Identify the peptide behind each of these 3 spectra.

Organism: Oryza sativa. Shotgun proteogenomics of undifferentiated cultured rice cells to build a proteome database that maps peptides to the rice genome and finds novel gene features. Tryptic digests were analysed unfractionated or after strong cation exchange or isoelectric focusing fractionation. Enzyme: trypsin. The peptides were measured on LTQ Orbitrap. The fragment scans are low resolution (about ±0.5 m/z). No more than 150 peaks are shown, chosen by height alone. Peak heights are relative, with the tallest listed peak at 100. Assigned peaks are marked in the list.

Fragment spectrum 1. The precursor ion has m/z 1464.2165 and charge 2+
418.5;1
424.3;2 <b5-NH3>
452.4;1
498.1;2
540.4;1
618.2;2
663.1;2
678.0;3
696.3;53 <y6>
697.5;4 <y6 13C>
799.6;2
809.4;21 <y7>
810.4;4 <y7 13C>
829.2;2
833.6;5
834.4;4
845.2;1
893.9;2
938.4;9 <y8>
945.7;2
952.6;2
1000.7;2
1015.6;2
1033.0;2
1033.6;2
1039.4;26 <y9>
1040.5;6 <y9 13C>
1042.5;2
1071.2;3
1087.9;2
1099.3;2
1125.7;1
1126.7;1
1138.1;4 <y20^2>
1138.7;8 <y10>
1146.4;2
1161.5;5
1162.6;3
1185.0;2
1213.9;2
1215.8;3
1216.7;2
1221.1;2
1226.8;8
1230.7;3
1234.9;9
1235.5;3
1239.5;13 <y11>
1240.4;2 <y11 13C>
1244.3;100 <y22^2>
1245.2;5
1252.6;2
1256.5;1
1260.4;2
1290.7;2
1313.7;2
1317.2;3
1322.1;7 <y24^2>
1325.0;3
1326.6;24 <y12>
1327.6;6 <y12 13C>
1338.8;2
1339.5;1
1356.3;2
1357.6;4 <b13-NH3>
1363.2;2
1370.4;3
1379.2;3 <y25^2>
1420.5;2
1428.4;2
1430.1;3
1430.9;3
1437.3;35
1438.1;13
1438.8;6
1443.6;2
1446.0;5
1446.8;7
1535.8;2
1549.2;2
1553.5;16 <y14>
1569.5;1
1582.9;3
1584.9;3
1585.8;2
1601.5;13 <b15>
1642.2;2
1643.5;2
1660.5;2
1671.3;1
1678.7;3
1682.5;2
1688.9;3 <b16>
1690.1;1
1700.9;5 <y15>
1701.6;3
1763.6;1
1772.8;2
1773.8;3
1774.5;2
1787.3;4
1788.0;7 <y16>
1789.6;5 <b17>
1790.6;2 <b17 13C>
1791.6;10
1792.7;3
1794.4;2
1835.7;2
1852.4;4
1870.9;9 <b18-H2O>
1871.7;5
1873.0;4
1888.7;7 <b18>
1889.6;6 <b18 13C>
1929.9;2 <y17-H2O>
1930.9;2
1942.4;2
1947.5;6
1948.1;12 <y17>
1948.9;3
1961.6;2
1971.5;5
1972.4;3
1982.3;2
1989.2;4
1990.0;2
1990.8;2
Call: GLNGVPDVVEC[Carbamidomethyl]SFVQSTVTELPFFASK
Conf.: almost certain, 99%
Lower-ranked matches: none in contention
Calculated monoisotopic mass: 2926.4423 Da | Precursor error: -8.1 ppm | Backbone bonds with an ion: 15 of 26 | Precursor neutral mass: 2926.418 Da

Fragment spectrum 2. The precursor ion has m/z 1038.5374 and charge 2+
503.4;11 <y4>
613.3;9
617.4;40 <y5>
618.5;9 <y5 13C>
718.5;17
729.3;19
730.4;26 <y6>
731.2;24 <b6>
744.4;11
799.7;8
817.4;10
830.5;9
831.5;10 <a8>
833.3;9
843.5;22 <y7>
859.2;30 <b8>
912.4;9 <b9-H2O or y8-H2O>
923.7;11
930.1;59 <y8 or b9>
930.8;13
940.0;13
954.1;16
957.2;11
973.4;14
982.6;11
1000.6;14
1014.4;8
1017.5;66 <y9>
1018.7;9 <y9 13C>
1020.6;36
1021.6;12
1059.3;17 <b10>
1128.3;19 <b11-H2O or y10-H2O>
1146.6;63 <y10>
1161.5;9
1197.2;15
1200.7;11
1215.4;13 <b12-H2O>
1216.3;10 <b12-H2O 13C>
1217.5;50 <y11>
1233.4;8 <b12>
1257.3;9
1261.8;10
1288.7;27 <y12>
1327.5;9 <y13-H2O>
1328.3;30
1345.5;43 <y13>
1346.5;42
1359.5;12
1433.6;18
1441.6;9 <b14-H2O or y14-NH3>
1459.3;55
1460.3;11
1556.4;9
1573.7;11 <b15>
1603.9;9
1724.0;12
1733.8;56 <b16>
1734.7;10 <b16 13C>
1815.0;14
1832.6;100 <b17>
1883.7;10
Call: IFVEELGAAESSLLNC[Carbamidomethyl]VPK
Conf.: almost certain, 99%
Lower-ranked matches: none in contention
Calculated monoisotopic mass: 2075.0609 Da | Precursor error: -0.3 ppm | Backbone bonds with an ion: 11 of 18 | Precursor neutral mass: 2075.060 Da

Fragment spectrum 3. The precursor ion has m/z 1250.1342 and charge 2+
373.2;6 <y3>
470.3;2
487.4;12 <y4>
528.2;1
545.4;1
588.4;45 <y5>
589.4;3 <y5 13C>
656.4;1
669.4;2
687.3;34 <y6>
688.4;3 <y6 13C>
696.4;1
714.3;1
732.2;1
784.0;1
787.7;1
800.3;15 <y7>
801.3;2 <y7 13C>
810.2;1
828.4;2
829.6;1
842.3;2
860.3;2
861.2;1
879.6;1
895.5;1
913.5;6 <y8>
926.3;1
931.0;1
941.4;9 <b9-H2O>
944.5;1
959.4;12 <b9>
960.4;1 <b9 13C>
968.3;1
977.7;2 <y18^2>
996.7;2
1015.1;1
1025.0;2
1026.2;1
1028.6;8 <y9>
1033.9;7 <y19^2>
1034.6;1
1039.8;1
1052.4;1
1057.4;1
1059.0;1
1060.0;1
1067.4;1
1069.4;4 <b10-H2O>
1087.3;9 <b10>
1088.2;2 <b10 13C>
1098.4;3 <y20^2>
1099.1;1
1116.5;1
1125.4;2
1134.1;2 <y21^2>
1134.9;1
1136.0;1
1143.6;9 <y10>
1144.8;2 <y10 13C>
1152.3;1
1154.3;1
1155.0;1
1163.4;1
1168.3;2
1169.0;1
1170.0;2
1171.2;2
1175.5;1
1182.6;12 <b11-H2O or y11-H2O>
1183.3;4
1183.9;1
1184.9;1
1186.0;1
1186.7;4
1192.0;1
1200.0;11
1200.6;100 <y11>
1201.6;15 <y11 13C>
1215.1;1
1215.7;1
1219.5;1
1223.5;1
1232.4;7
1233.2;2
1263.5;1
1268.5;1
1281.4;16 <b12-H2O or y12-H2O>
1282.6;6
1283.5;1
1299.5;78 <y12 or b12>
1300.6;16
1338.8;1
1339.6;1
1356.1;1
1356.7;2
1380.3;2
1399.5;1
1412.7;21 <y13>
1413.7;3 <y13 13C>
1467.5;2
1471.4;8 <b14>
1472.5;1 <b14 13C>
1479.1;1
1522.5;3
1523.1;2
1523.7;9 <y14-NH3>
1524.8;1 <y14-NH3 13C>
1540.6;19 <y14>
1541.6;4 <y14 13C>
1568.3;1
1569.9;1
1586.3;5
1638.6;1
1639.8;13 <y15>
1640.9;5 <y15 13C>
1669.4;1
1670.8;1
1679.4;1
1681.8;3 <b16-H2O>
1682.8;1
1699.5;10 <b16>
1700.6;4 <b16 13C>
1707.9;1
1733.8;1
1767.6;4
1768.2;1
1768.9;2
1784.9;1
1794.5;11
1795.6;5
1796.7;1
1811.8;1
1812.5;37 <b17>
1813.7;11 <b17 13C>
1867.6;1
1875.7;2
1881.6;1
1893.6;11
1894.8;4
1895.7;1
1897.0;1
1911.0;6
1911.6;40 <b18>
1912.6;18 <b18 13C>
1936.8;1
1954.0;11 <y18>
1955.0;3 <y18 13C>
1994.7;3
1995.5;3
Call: MTAEIGEQVQIVGDDLLVTNPTR
Conf.: almost certain, 99%
Lower-ranked matches: none in contention
Calculated monoisotopic mass: 2498.2687 Da | Precursor error: -5.9 ppm | Backbone bonds with an ion: 16 of 22 | Precursor neutral mass: 2498.254 Da